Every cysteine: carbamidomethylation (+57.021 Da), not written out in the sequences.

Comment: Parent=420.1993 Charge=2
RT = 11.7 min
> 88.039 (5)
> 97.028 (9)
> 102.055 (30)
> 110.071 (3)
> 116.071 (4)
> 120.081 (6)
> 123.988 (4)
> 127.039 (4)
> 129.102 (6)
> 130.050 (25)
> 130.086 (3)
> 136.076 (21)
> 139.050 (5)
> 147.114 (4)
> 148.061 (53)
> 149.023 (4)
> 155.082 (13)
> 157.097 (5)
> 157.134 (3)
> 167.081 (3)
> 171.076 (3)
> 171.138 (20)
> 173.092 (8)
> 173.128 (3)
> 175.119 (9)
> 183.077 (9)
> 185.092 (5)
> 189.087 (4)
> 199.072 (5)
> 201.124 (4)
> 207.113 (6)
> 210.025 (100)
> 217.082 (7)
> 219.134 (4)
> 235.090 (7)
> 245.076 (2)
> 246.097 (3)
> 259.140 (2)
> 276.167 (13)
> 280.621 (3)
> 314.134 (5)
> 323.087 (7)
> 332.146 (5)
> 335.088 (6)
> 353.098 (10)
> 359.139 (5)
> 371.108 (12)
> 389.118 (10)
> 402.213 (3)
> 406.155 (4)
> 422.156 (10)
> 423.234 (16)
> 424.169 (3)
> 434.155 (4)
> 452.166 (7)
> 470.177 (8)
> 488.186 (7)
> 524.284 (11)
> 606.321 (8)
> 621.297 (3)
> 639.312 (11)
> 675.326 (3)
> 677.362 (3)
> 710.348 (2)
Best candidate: EADTFTR [99%]
Modified residues: none | Chemical formula: C35H54N10O14 | Calculated mass: 838.3821 Da | Intensity explained: 21% | Measured neutral mass: 838.384 Da
Peaks accounted for: {"D immonium": 88.039, "a1": 102.055, "F immonium": 120.081, "a2": 173.092, "y1": 175.119, "b2-H2O": 183.077, "y2-NH3": 259.140, "y2": 276.167, "y3": 423.234, "y4": 524.284, "y5-H2O": 621.297, "y5": 639.312, "y6": 710.348}

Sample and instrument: For digestion, trypsin was used. Acquisition details: instrument Orbitrap Exploris 240, fragmentation HCD.